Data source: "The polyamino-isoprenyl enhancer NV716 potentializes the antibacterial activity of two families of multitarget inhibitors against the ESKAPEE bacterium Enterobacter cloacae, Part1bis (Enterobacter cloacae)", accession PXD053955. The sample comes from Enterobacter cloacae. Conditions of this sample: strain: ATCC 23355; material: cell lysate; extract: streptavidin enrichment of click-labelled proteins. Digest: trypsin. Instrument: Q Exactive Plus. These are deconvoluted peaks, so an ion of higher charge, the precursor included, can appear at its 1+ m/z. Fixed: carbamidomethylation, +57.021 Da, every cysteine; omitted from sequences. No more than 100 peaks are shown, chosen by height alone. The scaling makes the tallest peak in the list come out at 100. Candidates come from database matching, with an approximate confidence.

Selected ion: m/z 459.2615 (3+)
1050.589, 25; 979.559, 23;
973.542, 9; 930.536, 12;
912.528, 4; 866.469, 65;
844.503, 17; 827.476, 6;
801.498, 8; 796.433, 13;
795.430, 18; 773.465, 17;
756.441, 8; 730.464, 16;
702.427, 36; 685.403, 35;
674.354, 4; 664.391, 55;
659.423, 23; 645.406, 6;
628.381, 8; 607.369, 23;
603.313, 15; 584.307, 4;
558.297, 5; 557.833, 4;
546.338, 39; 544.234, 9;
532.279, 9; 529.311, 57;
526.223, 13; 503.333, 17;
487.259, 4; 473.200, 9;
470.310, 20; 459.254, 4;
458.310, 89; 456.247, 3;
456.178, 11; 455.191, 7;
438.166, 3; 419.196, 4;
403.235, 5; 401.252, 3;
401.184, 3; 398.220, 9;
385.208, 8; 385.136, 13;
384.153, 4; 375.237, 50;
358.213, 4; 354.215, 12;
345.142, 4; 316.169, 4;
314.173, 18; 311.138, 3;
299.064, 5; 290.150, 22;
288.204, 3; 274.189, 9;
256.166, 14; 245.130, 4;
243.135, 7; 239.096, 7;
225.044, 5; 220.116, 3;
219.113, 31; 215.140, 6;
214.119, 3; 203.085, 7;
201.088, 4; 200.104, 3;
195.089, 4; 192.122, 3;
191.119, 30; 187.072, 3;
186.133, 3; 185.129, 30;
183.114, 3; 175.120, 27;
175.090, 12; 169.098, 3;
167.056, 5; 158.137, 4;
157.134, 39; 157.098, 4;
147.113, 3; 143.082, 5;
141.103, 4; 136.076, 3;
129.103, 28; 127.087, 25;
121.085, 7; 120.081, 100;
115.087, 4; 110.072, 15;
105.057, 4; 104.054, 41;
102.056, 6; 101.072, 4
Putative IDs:
1) FAALEAAGVK[+43.0058]TVR (confidence 0.90)
Modifications: carbamylation on K10 | Elemental formula: C61H102N18O18 | Bonds covered: 11 of 12 | Neutral mass: 1374.763 Da | Order taken from the database: F1-A2
What each peak is: 175.12 = y1, 274.19 = y2, 375.24 = y3, 546.34 = y4, 645.41 = y5, 702.43 = y6, 773.47 = y7, 844.50 = y8, 973.54 = y9, 219.11 = b2, 290.15 = b3, 403.24 = b4, 532.28 = b5, 603.31 = b6, 674.35 = b7, 358.21 = y3-NH3, 529.31 = y4-NH3, 628.38 = y5-NH3, 685.40 = y6-NH3, 756.44 = y7-NH3, 827.48 = y8-NH3, 191.12 = a2, 115.09 = int(AA-CO), 129.10 = int(GV-CO), 143.08 = int(AA), 157.10 = int(GV), 157.13 = int(AL-CO), 185.13 = int(AL), 200.10 = int(AAG), 201.09 = int(EA), 215.14 = int(LE-CO), 243.14 = int(LE), 256.17 = int(AAL), 314.17 = int(ALE), 385.21 = int(AALE), 102.06 = immonium E, 120.08 = immonium F, 121.09 = immonium F M+1, 158.14 = int(AL-CO) M+1, 186.13 = int(AL) M+1, 192.12 = a2 M+1, 220.12 = b2 M+1